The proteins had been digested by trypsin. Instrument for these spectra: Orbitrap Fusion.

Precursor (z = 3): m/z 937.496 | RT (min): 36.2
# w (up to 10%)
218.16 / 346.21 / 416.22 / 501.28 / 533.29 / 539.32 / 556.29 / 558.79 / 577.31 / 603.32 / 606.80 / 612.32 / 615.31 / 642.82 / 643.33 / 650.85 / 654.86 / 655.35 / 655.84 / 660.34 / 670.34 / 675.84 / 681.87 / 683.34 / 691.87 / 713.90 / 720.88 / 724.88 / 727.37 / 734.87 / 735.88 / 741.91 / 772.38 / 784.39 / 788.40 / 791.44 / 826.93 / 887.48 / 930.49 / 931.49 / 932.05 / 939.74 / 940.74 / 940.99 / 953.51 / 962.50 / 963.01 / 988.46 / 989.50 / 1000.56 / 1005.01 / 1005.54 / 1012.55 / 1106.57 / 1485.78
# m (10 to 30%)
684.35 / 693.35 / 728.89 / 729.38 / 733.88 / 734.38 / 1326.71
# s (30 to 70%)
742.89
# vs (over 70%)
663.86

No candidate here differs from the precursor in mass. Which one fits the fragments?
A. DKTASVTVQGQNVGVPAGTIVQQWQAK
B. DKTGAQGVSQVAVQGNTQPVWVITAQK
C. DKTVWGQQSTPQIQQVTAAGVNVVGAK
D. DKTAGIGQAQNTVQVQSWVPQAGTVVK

Which one? A, DKTASVTVQGQNVGVPAGTIVQQWQAK. A count of matched b and y ions gives 18 for A, 1 for B, 0 for C and 3 for D.

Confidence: 0.99
Explained peaks:
346.21	y3
416.22	b4
539.32	int(PAGTIV)
606.80	b12-NH3 2+
615.31	b12 2+
654.86	y12-H2O 2+
655.35	y12-NH3 2+
655.84	b13-H2O 2+
660.34	y5
663.86	y12 2+
684.35	b14-H2O 2+
693.35	b14 2+
733.88	b15-H2O 2+
734.38	b15-NH3 2+
741.91	y14 2+
742.89	b15 2+
788.40	y6
791.44	y15 2+
826.93	b17 2+
887.48	y7
930.49	b9
931.49	precursor-H2O 3+
940.99	y18 2+
953.51	b20-H2O 2+
962.50	b20 2+
963.01	b20 2+ isotope
1000.56	y8
1005.01	y19 2+
1326.71	y12